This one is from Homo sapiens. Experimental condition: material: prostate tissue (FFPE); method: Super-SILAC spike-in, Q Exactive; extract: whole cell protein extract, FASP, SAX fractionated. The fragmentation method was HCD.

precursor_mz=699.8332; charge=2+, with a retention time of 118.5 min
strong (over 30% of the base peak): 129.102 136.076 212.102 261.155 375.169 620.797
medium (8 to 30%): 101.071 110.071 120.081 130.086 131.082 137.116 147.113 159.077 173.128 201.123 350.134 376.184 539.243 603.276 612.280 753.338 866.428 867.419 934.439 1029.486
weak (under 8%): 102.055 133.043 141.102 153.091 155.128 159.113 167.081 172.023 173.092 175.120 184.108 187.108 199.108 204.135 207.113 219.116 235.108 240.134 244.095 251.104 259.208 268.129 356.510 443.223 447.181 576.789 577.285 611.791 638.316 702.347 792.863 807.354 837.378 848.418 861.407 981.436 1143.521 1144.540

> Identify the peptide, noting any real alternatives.
SAPNYLDVYN[Deamidated]NK
Confidence: 95%

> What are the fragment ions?
y1 at 147.11 | y2 at 261.16 | y3 at 376.18 | y4 at 539.24 | y5 at 638.32 | y6 at 753.34 | y7 at 866.43 | y8 at 1029.49 | y9 at 1143.52 | y10^2+ at 620.80 | b2 at 159.08 | y1-H2O at 129.10 | y1-NH3 at 130.09 | y7-H2O at 848.42 | y10-H2O^2+ at 611.79 | y10-NH3^2+ at 612.28 | a2 at 131.08 | int(PN-CO) at 184.11 | int(PN) at 212.10 | int(PNY) at 375.17 | int(PNYLD) at 603.28 | int(PNYLDV) at 702.35 | imm Y at 136.08

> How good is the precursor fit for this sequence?
Calculated m/z 699.8304 implies an error of +4.0 ppm.

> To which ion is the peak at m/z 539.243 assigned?
The ion y4 accounts for m/z 539.243: the last 4 residues (YNNK), charge 1+.